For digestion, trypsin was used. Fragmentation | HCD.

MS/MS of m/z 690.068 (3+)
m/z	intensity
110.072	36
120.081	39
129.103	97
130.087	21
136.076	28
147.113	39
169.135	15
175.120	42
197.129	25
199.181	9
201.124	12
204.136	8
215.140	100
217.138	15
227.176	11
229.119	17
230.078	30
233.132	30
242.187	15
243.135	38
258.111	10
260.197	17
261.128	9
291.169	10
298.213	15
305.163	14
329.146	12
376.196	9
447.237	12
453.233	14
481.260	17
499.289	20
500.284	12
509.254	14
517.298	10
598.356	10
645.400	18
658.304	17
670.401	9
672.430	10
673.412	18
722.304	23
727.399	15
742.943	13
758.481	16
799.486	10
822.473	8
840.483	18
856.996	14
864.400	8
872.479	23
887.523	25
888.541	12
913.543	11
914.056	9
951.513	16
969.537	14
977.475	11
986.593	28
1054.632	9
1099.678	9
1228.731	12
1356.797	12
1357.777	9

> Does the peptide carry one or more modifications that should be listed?
No, nothing to report.

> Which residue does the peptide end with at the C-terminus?
The residue is lysine (K).

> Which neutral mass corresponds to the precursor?
It comes to 2067.182 Da, via (m/z − 1.00728) × 3.

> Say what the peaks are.
147.113 y1; 260.197 y2; 517.298 y4; 645.400 y5; 758.481 y6; 887.523 y7; 986.593 y8; 1099.678 y9; 1228.731 y10; 1356.797 y11; 742.943 y12^2; 799.486 y13^2; 856.996 y14^2; 913.543 y15^2; 243.135 b2; 840.483 b7; 969.537 b8; 129.103 y1-H2O; 130.087 y1-NH3; 242.187 y2-H2O; 499.289 y4-H2O; 500.284 y4-NH3; 453.233 b4-H2O; 822.473 b7-H2O; 951.513 b8-H2O; 215.140 a2

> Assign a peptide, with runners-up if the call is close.
EIIDLKQEIVELKQELK
Match probability: 0.99

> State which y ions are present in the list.
y1, y2, y4, y5, y6, y7, y8, y9, y10, y11, y12, y13, y14 and y15.

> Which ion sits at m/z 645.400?
What appears at m/z 645.400 is y5, namely the last 5 residues (KQELK), charge 1+.

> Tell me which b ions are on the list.
b2, b7 and b8.

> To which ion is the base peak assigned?
The peak at m/z 215.140 is assigned to a2, which represents the first 2 residues (EI), charge 1+, minus CO.